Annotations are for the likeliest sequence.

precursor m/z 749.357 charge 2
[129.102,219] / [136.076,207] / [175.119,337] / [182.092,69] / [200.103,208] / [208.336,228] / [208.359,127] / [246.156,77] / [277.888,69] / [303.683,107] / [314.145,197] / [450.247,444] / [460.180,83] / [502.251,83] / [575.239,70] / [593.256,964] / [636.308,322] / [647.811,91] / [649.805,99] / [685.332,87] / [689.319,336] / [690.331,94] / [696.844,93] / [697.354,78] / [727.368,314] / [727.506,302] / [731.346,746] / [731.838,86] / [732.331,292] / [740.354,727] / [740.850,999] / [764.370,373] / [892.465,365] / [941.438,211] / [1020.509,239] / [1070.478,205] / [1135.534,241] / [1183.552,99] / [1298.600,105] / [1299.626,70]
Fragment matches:
175.119  y1 +R
450.247  y3 +FQ
636.308  y5 +AD
764.370  y6 +Q
892.465  y7 +K
1020.509  y8 +Q
1135.534  y9 +D
1298.600  y10 +Y
649.805  y10 2+
685.332  y11 2+ +A
200.103  b2 +QA
502.251  y8-NH3 2+
182.092  b2-H2O
460.180  b4-H2O
740.354  p-H2O 2+
740.850  p-NH3 2+
136.076  immonium Y
Leading candidate: QAYDQKQADFQR - secure
Formula: C64H96N20O22
Explained intensity: 50%

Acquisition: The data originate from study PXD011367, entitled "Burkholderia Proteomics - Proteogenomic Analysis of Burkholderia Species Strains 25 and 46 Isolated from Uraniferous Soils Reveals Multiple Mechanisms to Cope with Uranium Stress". Material from Burkholderia sp. H5.7(2011) was analysed. Sample details: strain: SRS-46; genome: SAMN08567954; material: cells; treatment: uranyl nitrate; dose: 1000 µM uranium; time: 1 day; medium: 4 M medium with 0.04% yeast extract. Proteolytic enzyme: trypsin. Instrument | Q Exactive.